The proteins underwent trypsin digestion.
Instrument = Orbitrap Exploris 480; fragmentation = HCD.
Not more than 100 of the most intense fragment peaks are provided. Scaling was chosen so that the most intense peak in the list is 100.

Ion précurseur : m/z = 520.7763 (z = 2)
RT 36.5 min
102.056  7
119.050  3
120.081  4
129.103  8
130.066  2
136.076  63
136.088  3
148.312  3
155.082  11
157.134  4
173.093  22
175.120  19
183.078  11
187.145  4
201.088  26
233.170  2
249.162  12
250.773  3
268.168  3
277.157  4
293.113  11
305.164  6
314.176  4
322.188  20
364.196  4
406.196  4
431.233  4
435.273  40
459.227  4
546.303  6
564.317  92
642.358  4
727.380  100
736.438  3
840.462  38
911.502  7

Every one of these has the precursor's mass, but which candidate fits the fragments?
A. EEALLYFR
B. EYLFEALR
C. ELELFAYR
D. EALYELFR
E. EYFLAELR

It is D, EALYELFR.

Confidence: 0.99
Fragment assignments: 175.120 (y1 +R) | 322.188 (y2 +F) | 435.273 (y3 +L) | 564.317 (y4 +E) | 727.380 (y5 +Y) | 364.196 (y5²⁺) | 840.462 (y6 +L) | 911.502 (y7 +A) | 201.088 (b2 +EA) | 314.176 (b3 +L) | 305.164 (y2-NH3) | 546.303 (y4-H2O) | 183.078 (b2-H2O) | 459.227 (b4-H2O) | 102.056 (a1) | 173.093 (a2) | 249.162 (LY-CO internal) | 277.157 (LY internal) | 293.113 (YE internal) | 406.196 (LYE internal) | 120.081 (Imm-F) | 136.076 (Imm-Y)